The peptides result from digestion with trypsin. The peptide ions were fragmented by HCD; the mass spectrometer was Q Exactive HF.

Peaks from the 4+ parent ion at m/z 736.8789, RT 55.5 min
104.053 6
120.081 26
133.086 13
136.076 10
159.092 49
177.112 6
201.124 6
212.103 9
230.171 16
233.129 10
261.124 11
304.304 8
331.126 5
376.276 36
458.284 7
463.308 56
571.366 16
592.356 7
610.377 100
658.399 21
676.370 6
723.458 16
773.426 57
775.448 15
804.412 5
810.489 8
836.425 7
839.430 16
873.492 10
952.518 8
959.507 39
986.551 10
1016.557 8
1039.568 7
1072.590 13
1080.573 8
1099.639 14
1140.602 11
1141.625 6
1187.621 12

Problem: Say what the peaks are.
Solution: 376.28 y1+, 463.31 y2+, 610.38 y3+, 723.46 y4+, 810.49 y5+, 1039.57 y7+, 1140.60 y8+, 458.28 b2+, 571.37 b3+, 658.40 b4+, 773.43 b5+, 959.51 b6+, 1072.59 b7+, 1187.62 b8+, 201.12 LS internal, 331.13 TDN internal, 120.08 immonium F, 159.09 immonium W, 230.17 whole tag

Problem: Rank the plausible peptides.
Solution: [TMT6plex]-DLLSDWLDSTGGSEVTDNSIFSK[TMT6plex]
Posterior probability: 99%

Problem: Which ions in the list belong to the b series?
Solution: b2, b3, b4, b5, b6, b7 and b8.

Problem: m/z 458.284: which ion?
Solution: The m/z 458.284 peak is b2+, meaning the first 2 residues (DL), charge 1+.